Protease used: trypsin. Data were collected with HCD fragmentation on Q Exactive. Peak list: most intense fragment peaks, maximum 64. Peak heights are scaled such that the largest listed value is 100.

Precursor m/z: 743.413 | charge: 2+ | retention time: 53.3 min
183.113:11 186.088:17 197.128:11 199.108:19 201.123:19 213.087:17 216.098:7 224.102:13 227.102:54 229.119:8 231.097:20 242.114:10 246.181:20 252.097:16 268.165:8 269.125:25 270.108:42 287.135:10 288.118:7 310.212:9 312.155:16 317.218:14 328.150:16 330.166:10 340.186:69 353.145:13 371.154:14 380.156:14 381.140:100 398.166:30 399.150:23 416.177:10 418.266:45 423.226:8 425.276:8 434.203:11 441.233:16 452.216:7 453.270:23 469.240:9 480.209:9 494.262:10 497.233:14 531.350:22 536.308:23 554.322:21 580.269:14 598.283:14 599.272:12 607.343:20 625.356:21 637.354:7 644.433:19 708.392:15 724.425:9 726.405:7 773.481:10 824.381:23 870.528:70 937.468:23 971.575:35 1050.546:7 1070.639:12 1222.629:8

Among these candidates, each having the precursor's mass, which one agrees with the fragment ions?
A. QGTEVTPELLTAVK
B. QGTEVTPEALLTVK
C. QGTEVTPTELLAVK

Answer: A

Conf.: 0.99
Marked peaks:
183.113: internal VT-H2O
186.088: b2+
199.108: internal TP
201.123: internal VT
213.087: internal TE-H2O
227.102: internal PE
229.119: internal EV
231.097: internal TE
246.181: y2+
269.125: b3-H2O+
270.108: b3-NH3+
287.135: b3+
288.118: internal GTE
312.155: internal TEV-H2O
317.218: y3+
328.150: internal TPE
330.166: internal TEV
340.186: internal PEL
398.166: b4-H2O+
399.150: b4-NH3+
416.177: b4+
418.266: y4+
441.233: internal TPEL
453.270: internal PELL
497.233: b5-H2O+
531.350: y5+
554.322: internal PELLT
598.283: b6-H2O+
599.272: b6-NH3+
625.356: internal PELLTA
644.433: y6+
773.481: y7+
824.381: b8-H2O+
870.528: y8+
937.468: b9-H2O+
971.575: y9+
1050.546: b10-H2O+
1070.639: y10+
1222.629: b12-H2O+